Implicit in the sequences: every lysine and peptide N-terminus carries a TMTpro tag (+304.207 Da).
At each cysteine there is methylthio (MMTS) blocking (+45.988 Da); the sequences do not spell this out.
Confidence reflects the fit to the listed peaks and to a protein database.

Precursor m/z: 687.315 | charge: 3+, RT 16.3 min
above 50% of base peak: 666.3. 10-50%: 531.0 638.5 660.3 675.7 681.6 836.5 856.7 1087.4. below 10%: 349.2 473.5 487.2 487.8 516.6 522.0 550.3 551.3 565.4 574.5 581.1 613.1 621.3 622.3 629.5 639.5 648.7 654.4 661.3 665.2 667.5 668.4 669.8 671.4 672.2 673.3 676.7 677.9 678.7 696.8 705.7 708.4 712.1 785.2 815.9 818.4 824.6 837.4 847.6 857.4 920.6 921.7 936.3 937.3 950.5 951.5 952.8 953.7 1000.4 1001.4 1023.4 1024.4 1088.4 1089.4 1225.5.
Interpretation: SSAASQHSSQM(+15.99)SSDSSR - 99%
Modifications: oxidation on M11 | Chemical formula: C72[13C]7H131N25[15N]2O35S | Calculated mass: 2058.9197 Da | Matched intensity: 33% | Cleavages seen: 8 of 16 | Source protein: Histone-lysine N-methyltransferase 2A (KMT2A, Q03164) | Location: 462-478 | Taxon: Homo sapiens
Peaks accounted for:
y3+: 349.2
y7+: 785.2
y9+: 1000.4
y10+: 1087.4
y11++: 613.1
b3+: 550.3
b5+: 708.4
b6+: 836.5
b8++: 531.0
b9++: 574.5
b10++: 638.5
b14++: 856.7
b6-H2O+: 818.4
parent-H2O+++: 681.6
b6+ isotope: 837.4
y9+ isotope: 1001.4
y10+ isotope: 1088.4

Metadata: This one is from Homo sapiens. Sample conditions: strain: neuroblastoma cell line expressing inducible ALK-BirA*; material: cells; extract: streptavidin pull-down of biotinylated proteins. Digestion enzyme: trypsin. MS instrument: Orbitrap Fusion Lumos | fragmentation: CID. Fragment m/z values are accurate only to about 0.5.